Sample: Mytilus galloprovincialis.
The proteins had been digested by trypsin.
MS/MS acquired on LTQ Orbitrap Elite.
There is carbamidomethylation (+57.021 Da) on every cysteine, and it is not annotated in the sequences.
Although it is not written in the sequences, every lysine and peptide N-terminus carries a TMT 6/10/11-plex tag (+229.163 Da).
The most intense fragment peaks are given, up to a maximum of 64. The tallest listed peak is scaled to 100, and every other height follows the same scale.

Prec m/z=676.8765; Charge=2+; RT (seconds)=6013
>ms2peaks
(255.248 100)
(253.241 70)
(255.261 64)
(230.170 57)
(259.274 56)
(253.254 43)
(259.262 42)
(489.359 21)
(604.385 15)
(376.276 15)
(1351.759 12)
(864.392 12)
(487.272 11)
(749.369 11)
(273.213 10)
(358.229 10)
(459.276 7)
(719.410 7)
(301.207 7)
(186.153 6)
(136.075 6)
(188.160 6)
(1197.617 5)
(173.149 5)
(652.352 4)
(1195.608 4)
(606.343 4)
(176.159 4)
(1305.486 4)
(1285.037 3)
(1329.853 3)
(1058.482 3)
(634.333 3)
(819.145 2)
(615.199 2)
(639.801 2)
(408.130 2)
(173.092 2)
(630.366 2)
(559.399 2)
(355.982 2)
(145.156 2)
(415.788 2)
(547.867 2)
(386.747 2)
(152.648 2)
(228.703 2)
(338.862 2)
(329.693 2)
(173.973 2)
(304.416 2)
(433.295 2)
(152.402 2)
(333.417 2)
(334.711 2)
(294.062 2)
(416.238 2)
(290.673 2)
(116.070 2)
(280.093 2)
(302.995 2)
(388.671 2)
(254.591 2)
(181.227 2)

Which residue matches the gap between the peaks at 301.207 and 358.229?
Measured gap 57.022 versus residue mass 57.021: a match to glycine (G).

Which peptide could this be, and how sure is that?
AGEFN[Deamidated]DLK (99%)

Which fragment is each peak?
- cleaved tag, 230.170
- a1, 273.213
- b1, 301.207
- b2, 358.229
- y1, 376.276
- a3, 459.276
- b3, 487.272
- y2, 489.359
- y3, 604.385
- a4, 606.343
- b4, 634.333
- y4, 719.410
- b5, 749.369
- b6, 864.392

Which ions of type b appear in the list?
b1, b2, b3, b4, b5 and b6.

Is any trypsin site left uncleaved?
None present.

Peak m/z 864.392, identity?
The m/z 864.392 peak is b6, meaning the first 6 residues (AGEFND), charge 1+.

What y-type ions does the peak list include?
y1, y2, y3 and y4.